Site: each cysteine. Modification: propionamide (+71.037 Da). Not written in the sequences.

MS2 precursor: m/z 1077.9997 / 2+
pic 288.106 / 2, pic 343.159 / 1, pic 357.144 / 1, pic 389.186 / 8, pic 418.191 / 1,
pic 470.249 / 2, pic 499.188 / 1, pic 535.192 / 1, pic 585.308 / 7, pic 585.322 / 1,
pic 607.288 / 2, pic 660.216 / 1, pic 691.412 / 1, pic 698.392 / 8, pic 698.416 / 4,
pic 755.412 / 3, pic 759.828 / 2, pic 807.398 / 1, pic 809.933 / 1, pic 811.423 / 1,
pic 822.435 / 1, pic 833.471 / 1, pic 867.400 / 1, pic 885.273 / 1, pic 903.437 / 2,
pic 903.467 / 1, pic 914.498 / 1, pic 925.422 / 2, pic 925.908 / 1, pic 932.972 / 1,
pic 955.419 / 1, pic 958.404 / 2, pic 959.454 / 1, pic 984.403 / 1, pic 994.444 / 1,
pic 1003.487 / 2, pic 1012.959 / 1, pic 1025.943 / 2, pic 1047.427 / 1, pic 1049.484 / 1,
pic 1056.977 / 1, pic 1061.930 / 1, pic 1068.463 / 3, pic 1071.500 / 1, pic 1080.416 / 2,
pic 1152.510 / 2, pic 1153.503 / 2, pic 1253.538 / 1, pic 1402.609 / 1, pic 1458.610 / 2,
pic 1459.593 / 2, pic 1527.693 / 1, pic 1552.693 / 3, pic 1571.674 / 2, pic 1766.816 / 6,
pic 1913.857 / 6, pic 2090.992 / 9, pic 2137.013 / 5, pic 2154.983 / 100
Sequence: LQM[+15.9949]PVLGM[+15.9949]TPADDFCQGTK
Assignment confidence: confident
Elemental formula: C91H147N23O31S3 | Calculated mass: 2153.9795 Da | Precursor error: +2.5 ppm | Organism: Homo sapiens | Observed mass: 2153.985 Da | Order taken from the database: L1-Q2, P4-V5, P10-A11, D12-F14, C15-K19
Fragment assignments:
607.288: y5
984.403: y8
1152.510: y10
1253.538: y11
1766.816: y16
1913.857: y17
389.186: b3
585.308: b5
698.392: b6
755.412: b7
1003.487: b9
1552.693: y14-H2O
691.412: b7-CH4SO
2154.983: precursor

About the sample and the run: The analysed material came from Homo sapiens. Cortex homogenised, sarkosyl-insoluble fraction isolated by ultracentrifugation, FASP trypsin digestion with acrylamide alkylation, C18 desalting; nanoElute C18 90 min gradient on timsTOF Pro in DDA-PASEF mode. Sample details: material: cerebral cortex; clinical group: Alzheimer disease; extract: sarkosyl-insoluble fraction. Protein cleavage by trypsin. Spectrometer: timsTOF Pro.